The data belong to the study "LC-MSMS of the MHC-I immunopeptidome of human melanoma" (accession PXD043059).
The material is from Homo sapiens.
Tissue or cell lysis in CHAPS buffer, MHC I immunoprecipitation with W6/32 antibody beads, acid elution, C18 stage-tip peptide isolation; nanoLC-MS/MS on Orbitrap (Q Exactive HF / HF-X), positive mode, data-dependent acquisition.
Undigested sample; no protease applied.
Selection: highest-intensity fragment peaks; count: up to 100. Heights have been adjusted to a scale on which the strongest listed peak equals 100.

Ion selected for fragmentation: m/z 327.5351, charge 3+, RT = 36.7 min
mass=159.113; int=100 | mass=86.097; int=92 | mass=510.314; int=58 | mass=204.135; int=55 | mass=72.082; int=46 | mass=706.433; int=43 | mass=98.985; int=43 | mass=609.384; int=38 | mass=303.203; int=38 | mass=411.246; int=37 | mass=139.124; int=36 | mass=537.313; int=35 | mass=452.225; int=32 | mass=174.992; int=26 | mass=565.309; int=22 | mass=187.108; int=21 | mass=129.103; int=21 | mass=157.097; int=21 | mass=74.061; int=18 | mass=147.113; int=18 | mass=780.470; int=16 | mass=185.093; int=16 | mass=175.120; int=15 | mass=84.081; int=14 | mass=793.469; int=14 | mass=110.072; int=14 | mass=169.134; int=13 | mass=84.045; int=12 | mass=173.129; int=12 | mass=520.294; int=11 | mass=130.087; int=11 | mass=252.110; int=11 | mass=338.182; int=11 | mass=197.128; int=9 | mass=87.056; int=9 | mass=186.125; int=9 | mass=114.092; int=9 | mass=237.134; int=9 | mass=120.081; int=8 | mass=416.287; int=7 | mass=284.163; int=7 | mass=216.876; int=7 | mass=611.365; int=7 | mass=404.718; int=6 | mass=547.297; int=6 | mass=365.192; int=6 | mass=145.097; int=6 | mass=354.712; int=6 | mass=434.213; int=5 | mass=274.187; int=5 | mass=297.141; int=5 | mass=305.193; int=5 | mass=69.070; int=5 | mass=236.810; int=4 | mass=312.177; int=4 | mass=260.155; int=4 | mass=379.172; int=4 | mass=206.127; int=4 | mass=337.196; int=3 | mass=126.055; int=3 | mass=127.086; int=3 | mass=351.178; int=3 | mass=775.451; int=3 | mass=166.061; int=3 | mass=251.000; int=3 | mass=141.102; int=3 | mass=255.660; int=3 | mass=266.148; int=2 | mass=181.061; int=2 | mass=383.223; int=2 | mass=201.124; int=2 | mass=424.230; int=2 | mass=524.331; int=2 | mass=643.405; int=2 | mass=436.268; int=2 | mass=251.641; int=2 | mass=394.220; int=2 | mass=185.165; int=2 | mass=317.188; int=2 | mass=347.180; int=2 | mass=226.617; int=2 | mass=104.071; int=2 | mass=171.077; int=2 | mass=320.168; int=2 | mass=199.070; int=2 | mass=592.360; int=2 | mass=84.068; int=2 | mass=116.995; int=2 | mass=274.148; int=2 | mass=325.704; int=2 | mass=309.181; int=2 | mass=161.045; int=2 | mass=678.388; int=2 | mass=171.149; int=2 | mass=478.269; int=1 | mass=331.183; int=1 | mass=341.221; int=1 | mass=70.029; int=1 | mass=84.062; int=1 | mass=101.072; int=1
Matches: {"TVHNIIVGK": "very high, 99%"}
Chemical formula: C44H77N13O12 | Calculated monoisotopic mass: 979.5815 Da | Bond coverage: 7 of 8 | Observed mass: 979.583 Da | Residues whose order the peaks leave open: T1-V2
Annotated peaks:
* 72.082 = imm V
* 74.061 = y1^2+
* 84.081 = imm K-NH3
* 86.097 = imm L/I
* 87.056 = imm N
* 110.072 = imm H
* 129.103 = y1-H2O
* 130.087 = y1-NH3
* 147.113 = y1
* 173.129 = a2
* 186.125 = y2-H2O
* 187.108 = y2-NH3
* 201.124 = b2
* 204.135 = y2
* 226.617 = b4^2+
* 303.203 = y3
* 320.168 = b3-H2O
* 331.183 = b6-NH3^2+
* 338.182 = b3
* 341.221 = int. NII
* 351.178 = int. VHN
* 365.192 = int. HNI
* 416.287 = y4
* 424.230 = a4
* 434.213 = b4-H2O
* 452.225 = b4
* 537.313 = a5
* 547.297 = b5-H2O
* 565.309 = b5
* 678.388 = b6
* 780.470 = y7
Probably mixed in: SVSPVVHVR, charge 3, m/z 327.19; its peaks: y1 175.120, y2 274.187, y3 411.246, y4 510.314, y5 609.384, y6 706.433, y7 793.469